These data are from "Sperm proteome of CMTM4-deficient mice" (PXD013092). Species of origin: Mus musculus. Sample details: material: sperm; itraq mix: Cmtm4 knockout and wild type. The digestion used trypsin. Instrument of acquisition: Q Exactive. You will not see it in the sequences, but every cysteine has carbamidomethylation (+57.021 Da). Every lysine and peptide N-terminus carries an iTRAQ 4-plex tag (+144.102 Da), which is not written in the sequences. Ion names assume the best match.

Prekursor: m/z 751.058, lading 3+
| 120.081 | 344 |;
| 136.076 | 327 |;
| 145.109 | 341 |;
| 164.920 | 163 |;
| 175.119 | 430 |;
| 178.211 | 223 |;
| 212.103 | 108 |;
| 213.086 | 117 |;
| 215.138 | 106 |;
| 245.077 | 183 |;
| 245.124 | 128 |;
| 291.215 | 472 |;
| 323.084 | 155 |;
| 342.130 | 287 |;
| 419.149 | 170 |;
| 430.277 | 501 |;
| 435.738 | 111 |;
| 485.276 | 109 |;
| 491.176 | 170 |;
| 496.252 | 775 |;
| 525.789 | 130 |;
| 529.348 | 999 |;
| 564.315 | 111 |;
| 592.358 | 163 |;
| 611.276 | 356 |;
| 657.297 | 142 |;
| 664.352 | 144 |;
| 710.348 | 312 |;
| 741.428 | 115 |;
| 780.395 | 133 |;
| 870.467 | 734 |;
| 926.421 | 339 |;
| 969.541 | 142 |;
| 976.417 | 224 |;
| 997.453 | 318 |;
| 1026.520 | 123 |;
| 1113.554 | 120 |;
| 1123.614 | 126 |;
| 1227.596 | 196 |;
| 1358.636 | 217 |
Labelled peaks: immonium F at 120.081 | cleaved tag at 145.109 | y1 at 175.119 | int(PD) at 213.086 | int(TI) at 215.138 | int(DE) at 245.077 | y2-NH3 at 245.124 | int(PDE) at 342.130 | b3 at 430.277 | y4 at 496.252 | b4 at 529.348 | y5 at 611.276 | y6 at 710.348 | b6 at 741.428 | b7 at 870.467 | y8 at 926.421 | b8 at 969.541 | y9 at 997.453 | b10-H2O at 1123.614
Proposed sequence: VSVVPDEVATIASEVN(deam)SFSR
ID confidence: very strong, 99%
Mods: deamidation on N16; Formula: C95[13C]3H159N24[15N]O35; Cleavages seen: 11 of 19; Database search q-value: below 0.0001; Protein match: FAD synthase (Flad1, Q8R123); Residues: 54-73; Order not fixed by the main ion series: V1-V3, P5-D6, A9-I11, S13-E14, S17-S19